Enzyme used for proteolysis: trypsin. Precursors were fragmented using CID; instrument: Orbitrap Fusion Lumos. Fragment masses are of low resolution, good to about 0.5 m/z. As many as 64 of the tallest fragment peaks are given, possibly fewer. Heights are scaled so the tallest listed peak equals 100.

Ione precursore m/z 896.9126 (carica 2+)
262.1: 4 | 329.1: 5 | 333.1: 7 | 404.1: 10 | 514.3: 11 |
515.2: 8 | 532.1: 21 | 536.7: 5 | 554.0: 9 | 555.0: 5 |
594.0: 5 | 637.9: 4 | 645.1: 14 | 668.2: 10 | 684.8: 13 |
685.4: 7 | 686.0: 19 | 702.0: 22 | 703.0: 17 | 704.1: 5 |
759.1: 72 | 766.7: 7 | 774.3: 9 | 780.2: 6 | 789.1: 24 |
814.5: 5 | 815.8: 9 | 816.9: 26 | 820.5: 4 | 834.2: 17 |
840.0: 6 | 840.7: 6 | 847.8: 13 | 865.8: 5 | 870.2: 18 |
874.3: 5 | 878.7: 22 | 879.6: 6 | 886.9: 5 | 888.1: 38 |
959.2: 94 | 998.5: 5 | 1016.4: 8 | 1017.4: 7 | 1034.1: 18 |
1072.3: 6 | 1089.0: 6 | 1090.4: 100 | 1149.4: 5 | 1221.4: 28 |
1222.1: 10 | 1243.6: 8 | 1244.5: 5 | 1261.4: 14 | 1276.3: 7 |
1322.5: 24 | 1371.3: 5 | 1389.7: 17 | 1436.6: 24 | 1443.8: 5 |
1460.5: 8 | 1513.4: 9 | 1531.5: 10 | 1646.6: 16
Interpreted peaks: {"262.1": "y2 +DK", "333.1": "y3 +A", "404.1": "y4 +A", "532.1": "y5 +Q", "645.1": "y6 +I", "702.0": "y7 +G", "759.1": "y8 +G", "959.2": "y10 +AE", "1090.4": "y11 +M", "1221.4": "y12 +M", "1322.5": "y13 +T", "1436.6": "y14 +N", "834.2": "b8", "1034.1": "b10 +AE", "1261.4": "b13 +GGI", "1389.7": "b14 +Q", "1460.5": "b15 +A", "1531.5": "b16 +A", "1646.6": "b17 +D", "870.2": "y9-H2O", "1072.3": "y11-H2O", "536.7": "y11-H2O++", "554.0": "b6-H2O", "686.0": "b7-NH3", "1016.4": "b10-H2O", "1243.6": "b13-H2O", "1371.3": "b14-H2O", "1513.4": "b16-H2O", "329.1": "a4"}
Candidates, best first: {"IGDANTMMAEGGIQAADK": "99%"}
PTMs: none; Elemental formula: C72H121N21O28S2; Error: -1.4 ppm; Observed mass: 1791.811 Da